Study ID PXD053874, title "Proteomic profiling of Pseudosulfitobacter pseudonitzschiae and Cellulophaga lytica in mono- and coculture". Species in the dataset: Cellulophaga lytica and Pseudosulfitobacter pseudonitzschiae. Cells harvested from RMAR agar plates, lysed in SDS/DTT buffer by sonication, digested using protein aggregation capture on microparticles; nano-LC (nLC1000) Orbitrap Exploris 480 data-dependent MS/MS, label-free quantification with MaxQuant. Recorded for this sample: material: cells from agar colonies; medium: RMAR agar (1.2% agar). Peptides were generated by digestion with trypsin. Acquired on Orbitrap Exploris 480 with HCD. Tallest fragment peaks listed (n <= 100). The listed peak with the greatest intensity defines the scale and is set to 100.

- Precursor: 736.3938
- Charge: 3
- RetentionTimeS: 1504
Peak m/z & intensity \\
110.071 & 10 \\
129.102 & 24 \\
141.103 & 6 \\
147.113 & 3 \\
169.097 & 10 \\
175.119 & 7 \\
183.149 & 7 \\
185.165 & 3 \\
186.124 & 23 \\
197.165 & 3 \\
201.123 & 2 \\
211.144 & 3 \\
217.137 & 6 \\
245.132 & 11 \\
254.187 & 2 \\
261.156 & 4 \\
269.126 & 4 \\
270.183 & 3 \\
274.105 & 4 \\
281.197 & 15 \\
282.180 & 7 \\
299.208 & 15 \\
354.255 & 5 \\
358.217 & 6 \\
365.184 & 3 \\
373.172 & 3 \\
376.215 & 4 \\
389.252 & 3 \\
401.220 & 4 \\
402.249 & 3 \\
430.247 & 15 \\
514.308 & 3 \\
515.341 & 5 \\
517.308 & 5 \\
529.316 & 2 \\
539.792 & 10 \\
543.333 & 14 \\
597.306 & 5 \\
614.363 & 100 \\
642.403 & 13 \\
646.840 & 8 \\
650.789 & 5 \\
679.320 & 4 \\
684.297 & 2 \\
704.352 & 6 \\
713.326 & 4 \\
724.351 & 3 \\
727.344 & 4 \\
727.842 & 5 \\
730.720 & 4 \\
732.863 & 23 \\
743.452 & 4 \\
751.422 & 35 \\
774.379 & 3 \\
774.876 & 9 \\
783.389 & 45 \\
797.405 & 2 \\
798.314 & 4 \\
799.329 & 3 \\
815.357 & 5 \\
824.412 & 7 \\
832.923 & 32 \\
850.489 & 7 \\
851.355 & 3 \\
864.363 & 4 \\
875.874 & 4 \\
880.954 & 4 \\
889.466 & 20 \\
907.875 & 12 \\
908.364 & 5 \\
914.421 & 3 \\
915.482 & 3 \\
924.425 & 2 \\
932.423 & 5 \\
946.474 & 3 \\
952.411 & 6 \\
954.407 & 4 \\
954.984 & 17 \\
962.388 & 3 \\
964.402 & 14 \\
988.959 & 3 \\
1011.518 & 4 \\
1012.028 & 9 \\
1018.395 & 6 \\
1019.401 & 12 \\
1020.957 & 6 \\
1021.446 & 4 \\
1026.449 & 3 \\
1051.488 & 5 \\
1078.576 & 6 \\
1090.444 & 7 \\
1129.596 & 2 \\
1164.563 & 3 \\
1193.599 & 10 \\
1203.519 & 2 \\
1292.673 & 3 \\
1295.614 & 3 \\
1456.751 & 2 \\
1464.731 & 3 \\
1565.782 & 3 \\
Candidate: GKLMLVTGDVDNNVHPGATIR
Probability: 99%
Mods: none
Theoretical neutral mass: 2206.1528 Da
Error: +3.0 ppm
Matched intensity: 71%
Backbone bonds with an ion: 16 of 20
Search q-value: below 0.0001
Observed mass: 2206.160 Da
Fragment annotation: Imm-H at 110.071, b3-H2O 2+ at 141.103, b2-NH3 at 169.097, y1 at 175.119, b2 at 186.124, int VT at 201.123, int LM-CO at 217.137, int LM at 245.132, int TGD at 274.105, b3-H2O at 281.197, b3-NH3 at 282.180, b3 at 299.208, int LML at 358.217, int VTGD at 373.172, y7 2+ at 376.215, y3 at 389.252, b4 at 430.247, a5 at 515.341, y5 at 517.308, y10 2+ at 539.792, b5 at 543.333, y11 2+ at 597.306, y6 at 614.363, b6 at 642.403, y12 2+ at 646.840, y13 2+ at 704.352, y14-NH3 2+ at 724.351, parent-NH3 3+ at 730.720, y14 2+ at 732.863, b7 at 743.452, y7 at 751.422, y15-H2O 2+ at 774.379, y15-NH3 2+ at 774.876, y15 2+ at 783.389, b15 2+ at 797.405, y16-NH3 2+ at 824.412, y16 2+ at 832.923, y8 at 850.489, y17-NH3 2+ at 880.954, y17 2+ at 889.466, y18-NH3 2+ at 946.474, y18 2+ at 954.984, y19 2+ at 1011.518, y19 2+ isotope at 1012.028, y10 at 1078.576, b11 at 1129.596, y11 at 1193.599, y12 at 1292.673, b14 at 1456.751, y14 at 1464.731, y15 at 1565.782